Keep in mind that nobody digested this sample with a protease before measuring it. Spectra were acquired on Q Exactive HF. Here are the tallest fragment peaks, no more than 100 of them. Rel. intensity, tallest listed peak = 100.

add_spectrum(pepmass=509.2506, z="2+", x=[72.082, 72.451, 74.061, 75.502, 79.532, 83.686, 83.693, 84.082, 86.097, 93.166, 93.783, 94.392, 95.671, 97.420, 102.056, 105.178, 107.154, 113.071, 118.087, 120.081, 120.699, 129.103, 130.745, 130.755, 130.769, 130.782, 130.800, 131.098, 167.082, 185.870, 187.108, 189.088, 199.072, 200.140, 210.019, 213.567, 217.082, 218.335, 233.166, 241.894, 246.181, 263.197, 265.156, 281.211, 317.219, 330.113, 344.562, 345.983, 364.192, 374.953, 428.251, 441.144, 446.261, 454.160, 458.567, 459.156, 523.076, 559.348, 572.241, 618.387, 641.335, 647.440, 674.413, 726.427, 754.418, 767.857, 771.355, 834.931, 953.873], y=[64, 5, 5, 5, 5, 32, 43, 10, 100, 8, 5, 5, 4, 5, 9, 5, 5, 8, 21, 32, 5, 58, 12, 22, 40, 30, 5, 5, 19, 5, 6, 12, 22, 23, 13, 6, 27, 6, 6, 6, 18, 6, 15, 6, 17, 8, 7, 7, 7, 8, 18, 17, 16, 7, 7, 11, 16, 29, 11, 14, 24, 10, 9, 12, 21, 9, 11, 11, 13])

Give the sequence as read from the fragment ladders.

Precursor: m/z 509.2506; charge: 2+; neutral mass: 1016.487 Da.

y series (read from the C-terminus; start 19.018, water plus a proton):
y1 118.087: +99.069 = V
y2 246.181: +128.094 = K
y3 317.219: +71.038 = A
y4 446.261: +129.042 = E
y5 559.348: +113.087 = L/I
Intact peptide (MH+) less the final y ion: 458.15 = a gap of unknown composition

With a proton (1.007) as the starting point, the b ladder from the N-terminus reads:
b 330.113: +329.106 = a gap of unknown composition
b 459.156: +129.043 = E
b 572.241: +113.085 = L/I

Sequence with mass gaps: [gap 329.106]ELEAKV. Each L may be isoleucine.

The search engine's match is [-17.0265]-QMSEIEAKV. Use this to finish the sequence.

329.106 = [-17.0265]-QMS (calculated 329.105)
Peptide mass: 1016.485 Da (calculated).

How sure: very strong, 99%
Fragment matches: 72.082: Imm-V, 84.082: Imm-K-NH3, 86.097: Imm-L/I, 102.056: Imm-E, 118.087: y1+, 246.181: y2+, 317.219: y3+, 330.113: b3+, 428.251: y4-H2O+, 441.144: b4-H2O+, 446.261: y4+, 459.156: b4+, 559.348: y5+, 572.241: b5+